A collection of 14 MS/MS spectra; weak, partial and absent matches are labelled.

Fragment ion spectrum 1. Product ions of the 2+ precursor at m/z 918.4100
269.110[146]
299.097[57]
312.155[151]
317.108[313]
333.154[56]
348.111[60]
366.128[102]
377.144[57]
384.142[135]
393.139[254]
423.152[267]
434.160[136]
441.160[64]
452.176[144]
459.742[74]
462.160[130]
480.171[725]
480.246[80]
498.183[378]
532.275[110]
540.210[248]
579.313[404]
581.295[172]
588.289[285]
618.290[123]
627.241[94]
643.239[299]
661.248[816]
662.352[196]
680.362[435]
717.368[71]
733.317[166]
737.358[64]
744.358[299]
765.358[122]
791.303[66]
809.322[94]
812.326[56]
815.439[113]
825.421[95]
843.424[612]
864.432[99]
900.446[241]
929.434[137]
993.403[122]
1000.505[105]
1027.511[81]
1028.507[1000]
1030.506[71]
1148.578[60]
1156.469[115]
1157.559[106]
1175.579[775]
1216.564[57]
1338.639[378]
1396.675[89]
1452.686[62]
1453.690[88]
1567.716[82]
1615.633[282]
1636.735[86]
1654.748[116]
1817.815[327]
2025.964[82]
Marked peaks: y2 at 269.110, y3 at 384.142, y4 at 441.160, y5 at 498.183, y6 at 661.248, y9 at 993.403, y10 at 1156.469, b6 at 579.313, b7 at 680.362, b8 at 843.424, b9 at 900.446, b10 at 1028.507, b11 at 1175.579, b12 at 1338.639, b14 at 1452.686, b15 at 1567.716, b16 at 1654.748, y3-H2O at 366.128, y4-H2O at 423.152, y5-H2O at 480.171, y6-H2O at 643.239, b7-H2O at 662.352, b8-H2O at 825.421, b11-H2O at 1157.559, b16-H2O at 1636.735, int. PVD at 312.155, int. GGDS at 317.108, int. GQF at 333.154, int. YGGD at 393.139, int. PVDPA at 480.246, int. PVDPAT at 581.295, int. PATYGQ at 618.290, b14 isotope at 1453.690
Suggested sequence: VPVDPATYGQFYGGDSY, 0.99
Mods: none | Elemental formula: C85H114N18O28 | Calculated monoisotopic mass: 1834.8050 Da

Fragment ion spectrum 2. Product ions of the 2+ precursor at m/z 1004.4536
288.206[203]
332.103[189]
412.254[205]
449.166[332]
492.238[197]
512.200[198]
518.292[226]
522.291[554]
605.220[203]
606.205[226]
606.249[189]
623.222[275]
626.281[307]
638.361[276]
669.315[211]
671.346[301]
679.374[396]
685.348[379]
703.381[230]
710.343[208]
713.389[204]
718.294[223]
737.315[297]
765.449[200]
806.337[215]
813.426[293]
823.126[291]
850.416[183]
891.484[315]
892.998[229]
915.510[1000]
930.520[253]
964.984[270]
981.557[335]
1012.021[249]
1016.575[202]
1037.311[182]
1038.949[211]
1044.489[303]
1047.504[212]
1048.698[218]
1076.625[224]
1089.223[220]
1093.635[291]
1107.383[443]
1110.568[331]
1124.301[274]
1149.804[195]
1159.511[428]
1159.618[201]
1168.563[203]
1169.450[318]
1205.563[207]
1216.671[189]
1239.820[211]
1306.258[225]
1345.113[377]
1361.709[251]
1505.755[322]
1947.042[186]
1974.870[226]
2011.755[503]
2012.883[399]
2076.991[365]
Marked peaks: y4 at 522.291, y5 at 685.348, y6 at 813.426, y8 at 1044.489, y9 at 1159.511, b3 at 332.103, b5 at 623.222, b5-H2O at 605.220, b5-NH3 at 606.205, b6-H2O at 718.294
Suggested sequence: SN[Deamidated]EYQLIDC[Carbamidomethyl]AQYFLDK, 0.80; SNEYQ[Deamidated]LIDC[Carbamidomethyl]AQYFLDK, 0.05
Localization is not certain.

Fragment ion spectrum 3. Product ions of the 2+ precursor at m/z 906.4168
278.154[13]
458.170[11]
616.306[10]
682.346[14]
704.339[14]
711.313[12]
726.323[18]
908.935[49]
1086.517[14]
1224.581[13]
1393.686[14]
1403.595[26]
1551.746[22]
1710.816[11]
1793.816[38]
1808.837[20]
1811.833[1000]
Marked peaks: y2 at 278.154, y9 at 1086.517, y12 at 1393.686, y14 at 1551.746, b7 at 726.323, b13^2+ at 711.313, b5-H2O at 458.170, b13-H2O at 1403.595, prec at 1811.833
Suggested sequence: MESAGIHETTYNSIMK, 0.90
Mods: none | Elemental formula: C76H122N20O27S2 | Calculated monoisotopic mass: 1810.8230 Da

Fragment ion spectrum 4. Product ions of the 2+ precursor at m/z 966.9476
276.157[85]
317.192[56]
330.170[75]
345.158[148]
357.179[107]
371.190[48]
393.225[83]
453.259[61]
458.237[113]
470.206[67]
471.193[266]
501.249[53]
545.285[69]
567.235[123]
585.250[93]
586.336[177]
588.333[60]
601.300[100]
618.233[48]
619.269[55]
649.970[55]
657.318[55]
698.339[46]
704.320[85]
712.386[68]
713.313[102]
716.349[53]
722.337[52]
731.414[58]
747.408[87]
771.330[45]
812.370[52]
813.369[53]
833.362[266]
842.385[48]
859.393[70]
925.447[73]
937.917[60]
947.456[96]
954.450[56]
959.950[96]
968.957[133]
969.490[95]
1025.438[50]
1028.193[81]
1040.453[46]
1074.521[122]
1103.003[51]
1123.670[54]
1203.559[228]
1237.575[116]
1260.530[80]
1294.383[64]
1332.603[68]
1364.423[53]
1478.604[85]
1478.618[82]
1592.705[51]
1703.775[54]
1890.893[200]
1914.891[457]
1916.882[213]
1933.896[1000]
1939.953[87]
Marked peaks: y3 at 317.192, y6 at 704.320, y7 at 833.362, y9 at 1074.521, y10 at 1203.559, y11 at 1332.603, b5 at 601.300, b7 at 859.393, b4-H2O at 470.206, b4-NH3 at 471.193, b6-NH3 at 713.313
Suggested sequence: QMLDLEEQLEEEEAAR, 0.90
Mods: none | Elemental formula: C79H129N21O33S | Calculated monoisotopic mass: 1931.8782 Da

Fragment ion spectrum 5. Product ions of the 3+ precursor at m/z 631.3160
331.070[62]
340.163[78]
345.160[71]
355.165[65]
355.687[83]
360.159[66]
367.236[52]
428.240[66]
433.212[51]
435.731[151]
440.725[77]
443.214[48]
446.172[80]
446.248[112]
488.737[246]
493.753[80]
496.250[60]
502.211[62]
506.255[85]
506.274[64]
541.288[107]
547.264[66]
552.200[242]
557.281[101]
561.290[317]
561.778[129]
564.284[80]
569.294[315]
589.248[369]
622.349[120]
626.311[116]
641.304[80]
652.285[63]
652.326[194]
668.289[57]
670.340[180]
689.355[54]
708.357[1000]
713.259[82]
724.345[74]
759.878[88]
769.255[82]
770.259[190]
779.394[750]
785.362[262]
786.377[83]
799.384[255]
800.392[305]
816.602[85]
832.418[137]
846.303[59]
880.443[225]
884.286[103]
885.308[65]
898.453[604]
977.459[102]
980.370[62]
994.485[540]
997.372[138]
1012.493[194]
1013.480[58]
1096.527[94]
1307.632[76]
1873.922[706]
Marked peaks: y5 at 561.290, y6 at 708.357, y7 at 779.394, y8 at 880.443, y8^2+ at 440.725, y9 at 994.485, b5 at 569.294, b6 at 670.340, b7 at 785.362, b8 at 898.453, b9 at 1012.493, b10^2+ at 557.281, y9-NH3 at 977.459, y9-H2O^2+ at 488.737, b6-H2O at 652.326, b10-NH3 at 1096.527, int. AFDV at 433.212
Suggested sequence: KDDPLTN[Deamidated]LNTAFDVAEK, 0.99
Mods: deamidation on N7 | Elemental formula: C82H130N20O31 | Calculated monoisotopic mass: 1890.9211 Da

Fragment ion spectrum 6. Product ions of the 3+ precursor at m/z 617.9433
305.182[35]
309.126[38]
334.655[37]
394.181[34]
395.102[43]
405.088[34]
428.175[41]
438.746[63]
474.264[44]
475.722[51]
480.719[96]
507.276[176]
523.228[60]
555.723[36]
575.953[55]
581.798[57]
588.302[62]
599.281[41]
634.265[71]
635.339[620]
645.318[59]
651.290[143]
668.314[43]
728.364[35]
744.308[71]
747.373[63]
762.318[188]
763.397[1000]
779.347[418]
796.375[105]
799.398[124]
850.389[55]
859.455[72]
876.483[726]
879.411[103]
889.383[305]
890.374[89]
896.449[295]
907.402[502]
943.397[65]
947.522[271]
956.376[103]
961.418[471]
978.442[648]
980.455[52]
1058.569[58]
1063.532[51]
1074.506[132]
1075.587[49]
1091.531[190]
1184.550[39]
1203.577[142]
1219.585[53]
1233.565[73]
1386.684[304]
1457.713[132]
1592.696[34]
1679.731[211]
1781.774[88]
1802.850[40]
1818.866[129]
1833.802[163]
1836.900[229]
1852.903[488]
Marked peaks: y3 at 305.182, y6 at 588.302, y7 at 645.318, y9 at 799.398, y10 at 896.449, y15 at 1386.684, y16 at 1457.713, y17 at 1679.731, b3 at 395.102, b9 at 956.376, b11^2+ at 555.723, y10-NH3 at 879.411
Suggested sequence: ATC[Cysteinyl]APQHGAPGPGPADASK, 0.40

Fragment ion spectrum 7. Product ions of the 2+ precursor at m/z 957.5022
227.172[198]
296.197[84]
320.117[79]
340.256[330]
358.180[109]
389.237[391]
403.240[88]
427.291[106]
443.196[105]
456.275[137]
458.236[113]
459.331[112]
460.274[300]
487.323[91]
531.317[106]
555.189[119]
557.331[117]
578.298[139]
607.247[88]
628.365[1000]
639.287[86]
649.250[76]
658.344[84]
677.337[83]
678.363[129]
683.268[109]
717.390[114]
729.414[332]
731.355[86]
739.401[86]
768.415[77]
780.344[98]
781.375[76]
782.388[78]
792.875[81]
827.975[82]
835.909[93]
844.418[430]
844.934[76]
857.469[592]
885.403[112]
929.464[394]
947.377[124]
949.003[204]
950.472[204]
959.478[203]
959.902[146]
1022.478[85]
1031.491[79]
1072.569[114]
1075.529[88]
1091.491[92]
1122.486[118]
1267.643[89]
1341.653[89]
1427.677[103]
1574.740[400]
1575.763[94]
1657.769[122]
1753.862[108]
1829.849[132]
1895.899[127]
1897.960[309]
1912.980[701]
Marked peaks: y3 at 389.237, y4 at 460.274, y5 at 531.317, y6 at 628.365, y7 at 729.414, y9 at 857.469, y11 at 1072.569, y15 at 1427.677, y16 at 1574.740, y17^2+ at 844.418, b2 at 227.172, b3 at 340.256, b4 at 487.323, b9 at 929.464, y17-NH3^2+ at 835.909, a4 at 459.331, prec-NH3^2+ at 949.003
Suggested sequence: LLLFSD[Dehydrated]GNSQGATPAAIEK, 0.70; LLLFS[Dehydrated]DGNSQGATPAAIEK, 0.15
Localization is not certain.

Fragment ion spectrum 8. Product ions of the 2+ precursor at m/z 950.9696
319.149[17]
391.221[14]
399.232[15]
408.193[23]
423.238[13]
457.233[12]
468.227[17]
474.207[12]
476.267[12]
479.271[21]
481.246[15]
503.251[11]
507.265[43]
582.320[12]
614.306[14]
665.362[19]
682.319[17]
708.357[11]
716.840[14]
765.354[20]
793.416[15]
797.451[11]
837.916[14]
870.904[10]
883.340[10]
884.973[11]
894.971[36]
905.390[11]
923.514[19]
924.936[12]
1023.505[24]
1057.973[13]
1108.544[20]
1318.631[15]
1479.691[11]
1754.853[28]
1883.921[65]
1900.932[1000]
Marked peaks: y6 at 793.416, y8 at 1023.505, b4 at 408.193, b5 at 507.265, b7 at 765.354, b10 at 1108.544, b13 at 1479.691, b15 at 1754.853, y8-H2O^2+ at 503.251, y14-H2O^2+ at 837.916, b3-H2O at 319.149, b9-H2O^2+ at 481.246, a5 at 479.271, prec at 1900.932
Suggested sequence: HAQAVEELTEQ[Deamidated]LEQFK, 0.45; HAQAVEELTEQLEQ[Deamidated]FK, 0.35
Localization is not certain.

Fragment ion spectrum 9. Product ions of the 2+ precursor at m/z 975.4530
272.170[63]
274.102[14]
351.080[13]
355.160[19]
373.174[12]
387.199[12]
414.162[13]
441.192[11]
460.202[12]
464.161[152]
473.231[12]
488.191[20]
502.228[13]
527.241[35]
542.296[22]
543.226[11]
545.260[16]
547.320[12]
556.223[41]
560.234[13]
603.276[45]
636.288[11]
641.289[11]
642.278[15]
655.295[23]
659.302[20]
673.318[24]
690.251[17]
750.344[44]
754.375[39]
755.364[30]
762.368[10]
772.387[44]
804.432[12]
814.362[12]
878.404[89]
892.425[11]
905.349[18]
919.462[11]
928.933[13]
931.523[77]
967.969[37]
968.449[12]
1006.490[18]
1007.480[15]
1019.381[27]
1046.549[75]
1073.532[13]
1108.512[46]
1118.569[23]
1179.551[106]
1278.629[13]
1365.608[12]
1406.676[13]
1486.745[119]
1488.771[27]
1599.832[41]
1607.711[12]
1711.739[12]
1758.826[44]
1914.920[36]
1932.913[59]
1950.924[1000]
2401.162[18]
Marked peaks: y5 at 547.320, y9 at 931.523, y10 at 1046.549, y14 at 1486.745, y15 at 1599.832, b2 at 351.080, b3 at 464.161, b5 at 690.251, b8 at 1019.381
Suggested sequence: C[Cysteinyl]QLPEDVDPTSVTSALR, 0.40

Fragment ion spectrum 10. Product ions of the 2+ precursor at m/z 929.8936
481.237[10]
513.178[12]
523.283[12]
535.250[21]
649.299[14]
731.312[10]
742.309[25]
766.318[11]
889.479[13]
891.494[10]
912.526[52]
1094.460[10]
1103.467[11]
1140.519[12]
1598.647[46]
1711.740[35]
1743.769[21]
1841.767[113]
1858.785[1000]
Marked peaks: -
Suggested sequence: no confident match

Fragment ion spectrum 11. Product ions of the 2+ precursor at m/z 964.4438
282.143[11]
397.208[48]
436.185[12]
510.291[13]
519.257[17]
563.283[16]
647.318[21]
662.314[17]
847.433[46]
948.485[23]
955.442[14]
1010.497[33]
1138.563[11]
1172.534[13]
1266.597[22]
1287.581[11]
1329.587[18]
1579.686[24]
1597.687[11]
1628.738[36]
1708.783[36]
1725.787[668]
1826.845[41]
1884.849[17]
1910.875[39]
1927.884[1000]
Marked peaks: y4 at 510.291, y8 at 948.485, y10 at 1172.534, y14 at 1628.738, y15 at 1725.787, y16 at 1826.845, b4 at 397.208, y15-NH3 at 1708.783, b3-H2O at 282.143, prec-H2O^2+ at 955.442, prec at 1927.884
Suggested sequence: TTPPMLDSDGSFFLYSK and a sodium ion in place of a proton (+21.982 Da), position not fixed by the fragments, 0.40

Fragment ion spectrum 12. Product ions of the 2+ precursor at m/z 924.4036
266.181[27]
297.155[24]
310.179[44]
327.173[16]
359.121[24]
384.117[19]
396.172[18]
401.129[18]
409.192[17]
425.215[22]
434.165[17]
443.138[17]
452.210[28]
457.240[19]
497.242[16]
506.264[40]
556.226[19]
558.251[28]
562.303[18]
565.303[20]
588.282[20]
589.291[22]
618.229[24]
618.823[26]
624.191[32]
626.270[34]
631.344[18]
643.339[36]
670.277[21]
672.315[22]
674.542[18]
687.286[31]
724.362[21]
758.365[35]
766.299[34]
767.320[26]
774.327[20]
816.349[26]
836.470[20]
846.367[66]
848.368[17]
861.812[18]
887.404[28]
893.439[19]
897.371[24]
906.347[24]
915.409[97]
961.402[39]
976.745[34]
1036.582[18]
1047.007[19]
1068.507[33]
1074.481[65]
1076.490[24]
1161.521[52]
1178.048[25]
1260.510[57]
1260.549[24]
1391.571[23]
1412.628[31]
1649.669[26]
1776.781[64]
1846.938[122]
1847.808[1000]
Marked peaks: y2 at 310.179, y3 at 457.240, y4 at 588.282, y6 at 846.367, y7 at 961.402, y8 at 1074.481, y9 at 1161.521, y12^2+ at 767.320, y14 at 1776.781, b5 at 558.251, b6 at 687.286, b7 at 774.327, b8 at 887.404, b11 at 1260.510, b12 at 1391.571, b3-H2O at 297.155, b4-H2O at 425.215, b6-NH3 at 670.277, prec-H2O^2+ at 915.409, prec at 1847.808, int. DQN[Deamidated] at 359.121
Suggested sequence: AKDQN[Deamidated]ESLDEEMFYK, 0.80; AKDQ[Deamidated]NESLDEEMFYK, 0.20
Localization is not certain.

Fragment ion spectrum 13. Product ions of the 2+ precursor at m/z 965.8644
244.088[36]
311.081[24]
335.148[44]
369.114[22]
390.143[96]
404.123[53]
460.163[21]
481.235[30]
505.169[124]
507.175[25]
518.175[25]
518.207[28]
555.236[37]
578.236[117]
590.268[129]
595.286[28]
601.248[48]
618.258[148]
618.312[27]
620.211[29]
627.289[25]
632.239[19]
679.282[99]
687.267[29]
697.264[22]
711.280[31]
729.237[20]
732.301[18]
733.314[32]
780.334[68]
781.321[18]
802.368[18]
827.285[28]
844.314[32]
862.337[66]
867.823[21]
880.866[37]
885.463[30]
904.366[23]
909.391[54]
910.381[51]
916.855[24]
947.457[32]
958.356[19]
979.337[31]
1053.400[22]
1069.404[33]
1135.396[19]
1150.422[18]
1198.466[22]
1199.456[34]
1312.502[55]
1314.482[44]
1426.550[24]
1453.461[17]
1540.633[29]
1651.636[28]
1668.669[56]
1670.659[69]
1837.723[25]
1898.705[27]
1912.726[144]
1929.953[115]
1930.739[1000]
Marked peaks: y2 at 335.148, y4 at 578.236, y5 at 679.282, y6 at 780.334, y8 at 1069.404, y9 at 1198.466, y10 at 1312.502, y13 at 1668.669, b3 at 390.143, b4 at 505.169, b5 at 618.258, b6 at 732.301, b9 at 1150.422, y13-NH3 at 1651.636, b7-NH3 at 844.314, int. C[Carbamidomethyl]QD at 404.123
Suggested sequence: TC[Carbamidomethyl]QDINEC[Carbamidomethyl]ETTNEC[Carbamidomethyl]R as its M+1 isotope, 0.75; TC[Carbamidomethyl]QDIN[Deamidated]EC[Carbamidomethyl]ETTNEC[Carbamidomethyl]R, 0.10
A deamidated peptide is hard to tell from a heavier isotope of the unmodified one.

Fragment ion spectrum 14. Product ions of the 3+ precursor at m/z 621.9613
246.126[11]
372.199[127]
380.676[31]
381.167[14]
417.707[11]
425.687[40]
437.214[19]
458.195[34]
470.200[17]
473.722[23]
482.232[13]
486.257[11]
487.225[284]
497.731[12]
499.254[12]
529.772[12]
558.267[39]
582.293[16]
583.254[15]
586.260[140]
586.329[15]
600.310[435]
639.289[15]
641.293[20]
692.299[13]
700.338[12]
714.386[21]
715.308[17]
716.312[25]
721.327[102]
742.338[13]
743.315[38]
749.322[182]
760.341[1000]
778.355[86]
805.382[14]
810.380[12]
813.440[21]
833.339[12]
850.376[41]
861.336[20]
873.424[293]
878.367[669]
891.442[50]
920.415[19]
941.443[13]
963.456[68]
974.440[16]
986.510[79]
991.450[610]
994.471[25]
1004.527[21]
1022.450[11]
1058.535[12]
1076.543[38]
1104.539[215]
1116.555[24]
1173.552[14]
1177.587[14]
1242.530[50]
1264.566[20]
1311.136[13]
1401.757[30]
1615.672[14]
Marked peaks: y3 at 372.199, y4 at 487.225, y5 at 600.310, y6 at 760.341, y6^2+ at 380.676, y7 at 873.424, y7^2+ at 437.214, y8 at 986.510, b4 at 458.195, b5 at 586.260, b6 at 749.322, b7 at 878.367, b8 at 991.450, b9 at 1104.539, b10 at 1264.566, y4-NH3 at 470.200, y5-H2O at 582.293, y6-H2O at 742.338, y6-NH3 at 743.315, b7-NH3 at 861.336, a5 at 558.267, a6 at 721.327, a8 at 963.456, a9 at 1076.543
Suggested sequence: ADRDQYELLC[Carbamidomethyl]LDNT[Dehydrated]R, 0.80

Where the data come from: Source species: Homo sapiens. Proteins were digested with trypsin. These spectra were measured on timsTOF Pro. Where isotope peaks gave a fragment's charge, it was converted to its singly charged m/z.